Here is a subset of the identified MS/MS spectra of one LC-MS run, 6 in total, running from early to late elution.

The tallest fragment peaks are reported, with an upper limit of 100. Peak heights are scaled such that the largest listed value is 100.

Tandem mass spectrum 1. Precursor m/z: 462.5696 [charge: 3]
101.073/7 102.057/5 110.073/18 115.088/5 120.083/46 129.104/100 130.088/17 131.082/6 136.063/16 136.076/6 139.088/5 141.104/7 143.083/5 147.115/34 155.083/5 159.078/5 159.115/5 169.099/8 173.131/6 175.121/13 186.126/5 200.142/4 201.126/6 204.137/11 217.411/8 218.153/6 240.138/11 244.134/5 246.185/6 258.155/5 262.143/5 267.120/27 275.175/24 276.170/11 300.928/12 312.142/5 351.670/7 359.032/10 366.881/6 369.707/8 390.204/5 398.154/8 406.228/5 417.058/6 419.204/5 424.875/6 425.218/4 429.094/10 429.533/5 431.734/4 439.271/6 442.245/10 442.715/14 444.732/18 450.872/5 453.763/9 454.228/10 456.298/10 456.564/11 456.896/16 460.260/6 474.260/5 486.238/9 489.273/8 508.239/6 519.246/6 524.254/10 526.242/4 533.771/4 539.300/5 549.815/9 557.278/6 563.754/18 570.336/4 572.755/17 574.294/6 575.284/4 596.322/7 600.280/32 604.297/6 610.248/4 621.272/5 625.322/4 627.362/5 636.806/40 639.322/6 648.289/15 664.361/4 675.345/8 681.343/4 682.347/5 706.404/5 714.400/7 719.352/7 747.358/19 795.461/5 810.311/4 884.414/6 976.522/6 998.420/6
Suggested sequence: IKEMHVEEDAGK - 99%
Theoretical neutral mass: 1384.6657 Da | Error: +15.4 ppm | Bonds covered: 11 of 11
Assigned peaks: 147.115 -> y1; 204.137 -> y2; 275.175 -> y3; 390.204 -> y4; 519.246 -> y5; 648.289 -> y6; 747.358 -> y7; 884.414 -> y8; 442.715 -> y8^2; 508.239 -> y9^2; 572.755 -> y10^2; 636.806 -> y11^2; 424.875 -> y11^3; 369.707 -> b6^2; 129.104 -> y1-18; 130.088 -> y1-17; 186.126 -> y2-18; 998.420 -> y9-17; 563.754 -> y10-18^2; 425.218 -> b7-18^2; 456.564 -> prec-18^3; 456.896 -> prec-17^3; 398.154 -> internal EMH; 102.057 -> immonium E; 110.073 -> immonium H

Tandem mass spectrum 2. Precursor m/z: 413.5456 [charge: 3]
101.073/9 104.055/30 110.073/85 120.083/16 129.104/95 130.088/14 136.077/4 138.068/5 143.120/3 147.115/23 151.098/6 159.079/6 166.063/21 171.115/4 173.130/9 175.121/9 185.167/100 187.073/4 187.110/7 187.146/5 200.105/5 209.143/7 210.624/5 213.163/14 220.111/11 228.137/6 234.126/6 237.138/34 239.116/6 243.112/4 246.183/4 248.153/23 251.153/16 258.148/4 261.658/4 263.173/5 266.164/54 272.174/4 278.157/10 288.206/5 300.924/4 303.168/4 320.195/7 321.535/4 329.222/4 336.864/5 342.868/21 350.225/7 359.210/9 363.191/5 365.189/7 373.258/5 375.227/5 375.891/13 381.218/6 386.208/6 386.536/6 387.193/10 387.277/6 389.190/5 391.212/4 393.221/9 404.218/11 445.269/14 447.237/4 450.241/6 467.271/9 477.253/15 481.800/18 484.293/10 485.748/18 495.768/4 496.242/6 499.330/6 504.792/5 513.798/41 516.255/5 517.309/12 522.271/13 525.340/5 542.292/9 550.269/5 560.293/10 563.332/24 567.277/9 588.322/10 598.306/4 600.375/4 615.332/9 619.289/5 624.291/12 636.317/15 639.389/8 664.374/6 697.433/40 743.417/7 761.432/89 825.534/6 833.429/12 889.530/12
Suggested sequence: KLNQMM(ox)AQMK - 90%
Theoretical neutral mass: 1237.5981 Da | Error: +13.6 ppm | Bonds covered: 5 of 9
Assigned peaks: 147.115 -> y1; 278.157 -> y2; 477.253 -> y4; 624.291 -> y5; 484.293 -> b4; 615.332 -> b5; 129.104 -> y1-18; 130.088 -> y1-17; 389.190 -> y3-17; 560.293 -> y5-64; 467.271 -> b4-17; 598.306 -> b5-17; 101.073 -> immonium Q; 104.055 -> immonium M
Apparently also in the isolation window: LVHKPTGIM(ox)VK (3+, m/z 413.59): 213.163 -> b2; 246.183 -> y2; 350.225 -> b3; 393.221 -> y3; 563.332 -> y5; 664.374 -> y6; 761.432 -> y7; 889.530 -> y8

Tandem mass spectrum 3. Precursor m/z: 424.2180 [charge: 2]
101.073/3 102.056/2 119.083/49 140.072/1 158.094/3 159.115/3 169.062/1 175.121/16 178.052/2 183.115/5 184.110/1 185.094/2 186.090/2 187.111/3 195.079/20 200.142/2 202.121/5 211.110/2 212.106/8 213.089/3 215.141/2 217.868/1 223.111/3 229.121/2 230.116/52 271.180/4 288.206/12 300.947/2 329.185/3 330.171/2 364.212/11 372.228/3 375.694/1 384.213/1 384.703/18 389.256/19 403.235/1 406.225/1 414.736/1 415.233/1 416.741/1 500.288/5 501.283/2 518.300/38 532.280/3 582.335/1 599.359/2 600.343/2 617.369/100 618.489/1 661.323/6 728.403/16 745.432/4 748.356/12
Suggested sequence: VSEEDLR - 90%
Theoretical neutral mass: 846.4083 Da | Error: +15.5 ppm | Bonds covered: 6 of 6
Assigned peaks: 175.121 -> y1; 288.206 -> y2; 403.235 -> y3; 532.280 -> y4; 661.323 -> y5; 748.356 -> y6; 187.111 -> b2; 158.094 -> y1-17; 271.180 -> y2-17; 159.115 -> a2; 102.056 -> immonium E
Apparently also in the isolation window: TQVETLR (2+, m/z 423.74): 230.116 -> b2; 329.185 -> b3; 389.256 -> y3; 518.300 -> y4; 617.369 -> y5; 745.432 -> y6

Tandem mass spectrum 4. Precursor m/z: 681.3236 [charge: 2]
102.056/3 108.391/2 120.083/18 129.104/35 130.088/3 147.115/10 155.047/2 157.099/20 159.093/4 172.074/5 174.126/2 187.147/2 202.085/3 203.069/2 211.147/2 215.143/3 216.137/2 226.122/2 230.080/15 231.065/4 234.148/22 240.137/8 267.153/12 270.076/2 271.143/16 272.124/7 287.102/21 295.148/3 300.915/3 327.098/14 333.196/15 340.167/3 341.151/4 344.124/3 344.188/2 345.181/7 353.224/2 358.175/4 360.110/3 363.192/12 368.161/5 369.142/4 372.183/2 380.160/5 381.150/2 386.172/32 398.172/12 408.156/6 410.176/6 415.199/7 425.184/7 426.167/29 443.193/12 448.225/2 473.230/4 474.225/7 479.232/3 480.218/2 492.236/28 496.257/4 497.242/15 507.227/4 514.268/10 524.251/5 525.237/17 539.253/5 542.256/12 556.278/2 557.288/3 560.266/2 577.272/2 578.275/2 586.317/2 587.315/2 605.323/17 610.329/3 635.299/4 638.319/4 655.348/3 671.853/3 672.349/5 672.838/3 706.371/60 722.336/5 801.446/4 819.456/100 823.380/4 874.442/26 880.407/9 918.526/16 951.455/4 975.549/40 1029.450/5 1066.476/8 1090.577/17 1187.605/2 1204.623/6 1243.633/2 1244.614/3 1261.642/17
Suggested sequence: DDEKPSLEDWK - 90%
Theoretical neutral mass: 1360.6147 Da | Error: +13.2 ppm | Bonds covered: 7 of 10
Assigned peaks: 147.115 -> y1; 333.196 -> y2; 448.225 -> y3; 577.272 -> y4; 874.442 -> y7; 231.065 -> b2; 360.110 -> b3; 1029.450 -> b9; 129.104 -> y1-18; 130.088 -> y1-17; 672.349 -> y5-18; 557.288 -> y9-18^2; 203.069 -> a2; 102.056 -> immonium E; 159.093 -> immonium W
Apparently also in the isolation window: FFDAGTSGGMSGAR (2+, m/z 680.81): 295.148 -> b2; 410.176 -> b3; 578.275 -> y6; 635.299 -> y7; 722.336 -> y8; 823.380 -> y9; 880.407 -> y10; 1066.476 -> y12

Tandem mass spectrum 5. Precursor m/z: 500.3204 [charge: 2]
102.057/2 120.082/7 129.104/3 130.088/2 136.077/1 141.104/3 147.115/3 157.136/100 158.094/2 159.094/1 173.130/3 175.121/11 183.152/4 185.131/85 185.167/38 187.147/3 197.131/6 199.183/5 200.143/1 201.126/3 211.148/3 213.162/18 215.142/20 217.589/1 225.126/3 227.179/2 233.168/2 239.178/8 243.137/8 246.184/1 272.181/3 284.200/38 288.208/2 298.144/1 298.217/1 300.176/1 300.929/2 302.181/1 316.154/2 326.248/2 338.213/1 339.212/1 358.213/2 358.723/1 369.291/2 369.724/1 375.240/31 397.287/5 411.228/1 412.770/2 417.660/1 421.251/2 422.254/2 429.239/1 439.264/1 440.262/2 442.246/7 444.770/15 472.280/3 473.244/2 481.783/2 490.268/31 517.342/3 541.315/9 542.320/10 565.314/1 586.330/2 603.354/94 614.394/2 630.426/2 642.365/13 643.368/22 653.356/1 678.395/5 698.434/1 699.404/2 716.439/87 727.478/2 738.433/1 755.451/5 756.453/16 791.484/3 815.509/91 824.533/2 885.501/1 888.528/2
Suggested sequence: AIVIIDSIR - 99%
Theoretical neutral mass: 998.6124 Da | Error: +13.8 ppm | Bonds covered: 7 of 8 | Organism: Leuconostoc gasicomitatum
Assigned peaks: 175.121 -> y1; 288.208 -> y2; 375.240 -> y3; 490.268 -> y4; 603.354 -> y5; 302.181 -> y5^2; 716.439 -> y6; 358.723 -> y6^2; 815.509 -> y7; 185.131 -> b2; 284.200 -> b3; 397.287 -> b4; 158.094 -> y1-17; 358.213 -> y3-17; 473.244 -> y4-17; 586.330 -> y5-17; 698.434 -> y6-18; 157.136 -> a2; 369.291 -> a4; 173.130 -> internal SI-28; 185.167 -> internal IV-28; 199.183 -> internal II-28; 201.126 -> internal SI; 213.162 -> internal IV; 227.179 -> internal II; 298.144 -> internal IDS-18; 316.154 -> internal IDS; 326.248 -> internal IVI; 429.239 -> internal IIDS

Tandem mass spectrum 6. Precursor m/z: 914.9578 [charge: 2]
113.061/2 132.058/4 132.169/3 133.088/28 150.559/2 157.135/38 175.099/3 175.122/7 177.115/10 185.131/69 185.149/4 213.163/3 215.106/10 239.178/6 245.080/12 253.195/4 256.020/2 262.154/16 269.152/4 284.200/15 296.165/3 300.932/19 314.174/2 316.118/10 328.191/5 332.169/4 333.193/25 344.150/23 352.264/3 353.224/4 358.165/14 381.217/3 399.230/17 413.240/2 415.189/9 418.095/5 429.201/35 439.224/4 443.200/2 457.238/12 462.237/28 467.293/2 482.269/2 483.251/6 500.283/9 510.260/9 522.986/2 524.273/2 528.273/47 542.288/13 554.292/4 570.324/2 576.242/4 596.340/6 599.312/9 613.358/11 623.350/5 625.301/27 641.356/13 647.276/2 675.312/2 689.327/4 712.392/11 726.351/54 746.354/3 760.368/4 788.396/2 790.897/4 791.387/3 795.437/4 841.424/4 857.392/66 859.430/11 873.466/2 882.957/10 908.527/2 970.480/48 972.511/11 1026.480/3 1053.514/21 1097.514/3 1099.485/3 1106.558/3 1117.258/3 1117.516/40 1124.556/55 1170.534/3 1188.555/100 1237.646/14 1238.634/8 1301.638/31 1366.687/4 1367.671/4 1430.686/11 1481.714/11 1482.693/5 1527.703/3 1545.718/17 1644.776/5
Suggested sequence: ALVDEIAM(ox)LMTYEASR - 99%
Theoretical neutral mass: 1827.8747 Da | Error: +14.4 ppm | Bonds covered: 14 of 15
Assigned peaks: 175.122 -> y1; 262.154 -> y2; 333.193 -> y3; 462.237 -> y4; 625.301 -> y5; 726.351 -> y6; 857.392 -> y7; 970.480 -> y8; 1117.516 -> y9; 1188.555 -> y10; 1301.638 -> y11; 1430.686 -> y12; 1545.718 -> y13; 1644.776 -> y14; 185.131 -> b2; 284.200 -> b3; 399.230 -> b4; 528.273 -> b5; 641.356 -> b6; 712.392 -> b7; 859.430 -> b8; 972.511 -> b9; 1367.671 -> b12; 1053.514 -> y9-64; 1124.556 -> y10-64; 1170.534 -> y10-18; 1237.646 -> y11-64; 1366.687 -> y12-64; 1481.714 -> y13-64; 1527.703 -> y13-18; 381.217 -> b4-18; 510.260 -> b5-18; 623.350 -> b6-18; 795.437 -> b8-64; 841.424 -> b8-18; 157.135 -> a2; 882.957 -> prec-64^2; 213.163 -> internal LV; 215.106 -> internal VD; 245.080 -> internal DE; 296.165 -> internal EIA-18; 314.174 -> internal EIA; 328.191 -> internal LVD; 332.169 -> internal IAM(ox); 344.150 -> internal VDE; 358.165 -> internal DEI; 429.201 -> internal DEIA; 457.238 -> internal LVDE

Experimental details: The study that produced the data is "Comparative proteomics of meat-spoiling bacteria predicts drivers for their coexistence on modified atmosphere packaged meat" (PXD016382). Recorded for this sample: material: bacterial cells; medium: meat simulation medium; time: exponential growth phase. Digestion of the proteins employed trypsin. Which instrument and fragmentation? Q Exactive HF-X and HCD.